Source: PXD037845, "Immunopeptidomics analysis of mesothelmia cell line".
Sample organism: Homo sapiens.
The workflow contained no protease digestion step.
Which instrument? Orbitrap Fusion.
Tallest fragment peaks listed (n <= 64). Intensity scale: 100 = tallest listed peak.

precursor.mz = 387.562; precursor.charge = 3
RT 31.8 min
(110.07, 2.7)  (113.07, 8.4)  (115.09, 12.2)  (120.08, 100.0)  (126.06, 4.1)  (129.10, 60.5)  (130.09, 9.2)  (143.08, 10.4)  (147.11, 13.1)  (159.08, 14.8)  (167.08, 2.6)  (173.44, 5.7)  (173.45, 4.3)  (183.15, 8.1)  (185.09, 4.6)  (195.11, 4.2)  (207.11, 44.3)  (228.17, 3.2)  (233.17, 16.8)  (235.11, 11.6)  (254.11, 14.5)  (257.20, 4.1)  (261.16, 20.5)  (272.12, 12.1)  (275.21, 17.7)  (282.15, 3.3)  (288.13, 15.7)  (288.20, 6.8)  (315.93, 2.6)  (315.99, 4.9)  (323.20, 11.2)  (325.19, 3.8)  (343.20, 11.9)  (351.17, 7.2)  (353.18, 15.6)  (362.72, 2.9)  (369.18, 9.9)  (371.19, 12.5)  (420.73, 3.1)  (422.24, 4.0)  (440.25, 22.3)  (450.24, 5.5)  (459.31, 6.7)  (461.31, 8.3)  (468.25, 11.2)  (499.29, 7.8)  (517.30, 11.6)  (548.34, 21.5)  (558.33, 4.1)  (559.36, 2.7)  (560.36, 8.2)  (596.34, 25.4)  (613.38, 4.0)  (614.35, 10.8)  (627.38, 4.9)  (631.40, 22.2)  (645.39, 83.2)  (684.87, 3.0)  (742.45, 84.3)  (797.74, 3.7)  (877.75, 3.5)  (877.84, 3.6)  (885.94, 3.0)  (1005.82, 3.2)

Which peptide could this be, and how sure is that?
ASFLPPSSVKK (prob. 99%)

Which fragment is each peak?
147.11: y1
275.21: y2
461.31: y4
548.34: y5
645.39: y6
323.20: y6^2
742.45: y7
159.08: b2
129.10: y1-H2O
130.09: y1-NH3
257.20: y2-H2O
627.38: y6-H2O
362.72: y7-H2O^2
288.13: b3-H2O
167.08: PS-H2O internal
185.09: PS internal
195.11: PP internal
207.11: SF-CO internal
228.17: VK internal
235.11: SF internal
254.11: PSS-H2O internal
272.12: PSS internal
282.15: PPS internal
369.18: PPSS internal
371.19: PSSV internal
468.25: PPSSV internal
499.29: PSSVK internal
596.34: PPSSVK internal
120.08: immonium F

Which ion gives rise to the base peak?
m/z: 120.08 | Ion: immonium F | Description: the immonium ion of phenylalanine